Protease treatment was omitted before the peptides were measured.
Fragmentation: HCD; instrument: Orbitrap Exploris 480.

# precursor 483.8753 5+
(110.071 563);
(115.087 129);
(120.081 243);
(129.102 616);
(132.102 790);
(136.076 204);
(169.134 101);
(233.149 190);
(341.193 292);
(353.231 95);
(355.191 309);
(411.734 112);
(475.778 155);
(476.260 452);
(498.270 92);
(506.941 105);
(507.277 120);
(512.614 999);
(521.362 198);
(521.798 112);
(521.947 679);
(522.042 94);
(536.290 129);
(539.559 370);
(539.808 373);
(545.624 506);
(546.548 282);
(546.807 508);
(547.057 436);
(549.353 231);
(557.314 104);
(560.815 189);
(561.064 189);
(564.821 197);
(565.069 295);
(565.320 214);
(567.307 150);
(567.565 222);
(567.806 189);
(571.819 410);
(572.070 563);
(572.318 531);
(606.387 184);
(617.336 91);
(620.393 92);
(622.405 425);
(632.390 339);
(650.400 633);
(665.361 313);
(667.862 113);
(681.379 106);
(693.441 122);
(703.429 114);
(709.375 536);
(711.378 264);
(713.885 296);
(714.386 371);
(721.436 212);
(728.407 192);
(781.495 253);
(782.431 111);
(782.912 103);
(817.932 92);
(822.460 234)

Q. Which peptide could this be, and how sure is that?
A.
* AGIRSSHIKYICPHAPVRPVTL [99%]

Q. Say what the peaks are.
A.
mz,ion
110.071,Imm-H
132.102,y1+
136.076,Imm-Y
233.149,y2+
353.231,internal-PVR
355.191,b7++
411.734,b8++
475.778,b9++
476.260,b13+++
521.947,b14+++
545.624,b15+++
549.353,internal-PVRPV
557.314,b10++
572.318,b6+
650.400,internal-PVRPVT
665.361,b12++
681.379,a7+
709.375,b7+
713.885,b13++
714.386,b13++ isotope
728.407,b20+++
781.495,y7+
817.932,b15++
822.460,b8+

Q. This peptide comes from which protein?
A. Acyl-protein thioesterase 1 (LYPLA1, O75608, Homo sapiens), residues 42 to 63.

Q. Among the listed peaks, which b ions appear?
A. b6, b7, b8, b9, b10, b12, b13, b14, b15 and b20.

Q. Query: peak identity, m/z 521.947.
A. The peak at m/z 521.947 is assigned to b14+++, which represents the first 14 residues (AGIRSSHIKYICPH), charge 3+.

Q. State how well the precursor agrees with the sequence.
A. The calculated m/z equals 483.8747; accordingly, the error equals +1.3 ppm.